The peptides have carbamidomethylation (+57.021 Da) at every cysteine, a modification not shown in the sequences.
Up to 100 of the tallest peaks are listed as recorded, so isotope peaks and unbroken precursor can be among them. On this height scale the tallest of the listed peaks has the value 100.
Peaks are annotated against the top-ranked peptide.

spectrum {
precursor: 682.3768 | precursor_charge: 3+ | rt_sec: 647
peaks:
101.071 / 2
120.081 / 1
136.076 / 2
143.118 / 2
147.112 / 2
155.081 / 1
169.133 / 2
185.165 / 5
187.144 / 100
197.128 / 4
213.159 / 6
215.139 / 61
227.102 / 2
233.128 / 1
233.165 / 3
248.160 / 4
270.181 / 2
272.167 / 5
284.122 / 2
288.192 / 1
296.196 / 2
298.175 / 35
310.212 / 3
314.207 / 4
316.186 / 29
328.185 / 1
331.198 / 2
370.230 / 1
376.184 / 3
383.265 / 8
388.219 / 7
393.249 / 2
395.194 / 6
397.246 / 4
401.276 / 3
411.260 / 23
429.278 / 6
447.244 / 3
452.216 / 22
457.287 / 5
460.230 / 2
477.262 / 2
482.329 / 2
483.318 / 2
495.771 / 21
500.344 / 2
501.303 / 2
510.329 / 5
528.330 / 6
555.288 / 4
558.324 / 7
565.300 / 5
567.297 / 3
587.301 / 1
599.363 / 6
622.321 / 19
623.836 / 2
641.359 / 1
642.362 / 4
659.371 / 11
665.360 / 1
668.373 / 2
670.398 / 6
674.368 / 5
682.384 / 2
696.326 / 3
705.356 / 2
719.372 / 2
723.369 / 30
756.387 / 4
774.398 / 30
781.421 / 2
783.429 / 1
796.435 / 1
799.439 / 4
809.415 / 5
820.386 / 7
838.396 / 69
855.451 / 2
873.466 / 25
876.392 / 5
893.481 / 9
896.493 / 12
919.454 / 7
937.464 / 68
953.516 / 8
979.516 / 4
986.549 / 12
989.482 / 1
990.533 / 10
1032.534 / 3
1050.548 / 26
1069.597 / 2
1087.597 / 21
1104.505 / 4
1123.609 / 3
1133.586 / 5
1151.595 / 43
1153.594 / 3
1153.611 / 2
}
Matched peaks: y4 457.287 | y10^2 477.262 | y5 528.330 | y6 599.363 | y7 670.398 | b8 696.326 | y8-18 781.421 | y17^2 796.435 | y8 799.439 | b9 809.415 | y9 896.493 | y10 953.516 | b11 979.516 | y12 1123.609
Possible peptides:
* LPGEGNAGLLGLGPEAAAPGKR | fairly confident
Modified residues: none | Molecular formula: C89H149N27O28 | Calculated mass: 2044.1065 Da | Error: +1.0 ppm | Share of listed intensity explained: 7% | Bonds covered: 12 of 21 | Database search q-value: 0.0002 | Measured neutral mass: 2044.109 Da

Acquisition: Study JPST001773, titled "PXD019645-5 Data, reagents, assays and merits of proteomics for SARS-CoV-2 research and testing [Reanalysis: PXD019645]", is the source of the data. The proteins were cleaved with trypsin. Instrument | Orbitrap Fusion Lumos.